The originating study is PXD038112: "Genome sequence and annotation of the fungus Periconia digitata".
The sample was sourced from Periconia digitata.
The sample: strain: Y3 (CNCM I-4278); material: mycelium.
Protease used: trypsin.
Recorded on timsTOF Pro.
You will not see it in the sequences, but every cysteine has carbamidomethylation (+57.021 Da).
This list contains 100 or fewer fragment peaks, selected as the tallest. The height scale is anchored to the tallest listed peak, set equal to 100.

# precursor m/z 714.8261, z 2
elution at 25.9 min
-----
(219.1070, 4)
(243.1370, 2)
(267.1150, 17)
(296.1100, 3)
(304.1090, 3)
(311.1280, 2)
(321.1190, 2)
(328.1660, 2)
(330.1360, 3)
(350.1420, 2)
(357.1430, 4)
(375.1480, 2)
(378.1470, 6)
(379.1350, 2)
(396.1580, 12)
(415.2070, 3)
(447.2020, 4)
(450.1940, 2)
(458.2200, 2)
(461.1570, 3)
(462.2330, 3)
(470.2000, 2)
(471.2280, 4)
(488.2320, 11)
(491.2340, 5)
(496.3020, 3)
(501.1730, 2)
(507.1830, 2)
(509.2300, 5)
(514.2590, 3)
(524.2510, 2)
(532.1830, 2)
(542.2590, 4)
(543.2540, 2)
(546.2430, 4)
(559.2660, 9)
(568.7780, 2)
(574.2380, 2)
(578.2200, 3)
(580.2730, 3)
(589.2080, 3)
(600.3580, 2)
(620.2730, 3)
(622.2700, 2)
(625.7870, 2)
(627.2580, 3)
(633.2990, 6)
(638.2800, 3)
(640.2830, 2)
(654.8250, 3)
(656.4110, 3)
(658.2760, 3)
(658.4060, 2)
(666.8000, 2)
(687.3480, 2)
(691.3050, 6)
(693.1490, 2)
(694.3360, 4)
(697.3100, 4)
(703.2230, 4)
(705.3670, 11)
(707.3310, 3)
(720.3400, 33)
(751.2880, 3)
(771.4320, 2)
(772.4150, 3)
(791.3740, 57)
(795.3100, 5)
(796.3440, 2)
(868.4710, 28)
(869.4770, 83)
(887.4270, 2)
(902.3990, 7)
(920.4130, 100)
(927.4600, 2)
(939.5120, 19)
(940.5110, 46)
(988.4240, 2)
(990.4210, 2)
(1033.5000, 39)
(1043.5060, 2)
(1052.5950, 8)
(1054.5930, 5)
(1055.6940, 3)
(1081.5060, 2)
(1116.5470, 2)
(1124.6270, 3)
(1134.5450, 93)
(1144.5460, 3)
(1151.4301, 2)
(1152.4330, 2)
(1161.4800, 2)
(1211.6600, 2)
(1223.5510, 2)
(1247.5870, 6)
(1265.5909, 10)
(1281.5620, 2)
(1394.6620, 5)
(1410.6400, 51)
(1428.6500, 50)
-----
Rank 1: YMTIEASEDELK
Conf.: very strong
PTMs: none
Elemental formula: C61H97N13O24S
Precursor mass error: -7.9 ppm
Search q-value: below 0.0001
Taxon: Periconia digitata
Assigned peaks: a(2) (267.1150) | b(3)-H2O (378.1470) | b(3) (396.1580) | b(4)-H2O (491.2340) | b(4) (509.2300) | y(10)-NH3^2 (559.2660) | b(5)-H2O (620.2730) | y(5) (633.2990) | b(5) (638.2800) | b(6)-H2O (691.3050) | y(6) (720.3400) | y(7) (791.3740) | b(7) (796.3440) | y(8)-H2O (902.3990) | y(8) (920.4130) | y(9) (1033.5000) | y(10)-H2O (1116.5470) | y(10) (1134.5450) | b(10)-H2O (1151.4301) | b(10)-H2O iso1 (1152.4330) | y(11)-H2O (1247.5870) | y(11) (1265.5909) | precursor (1428.6500)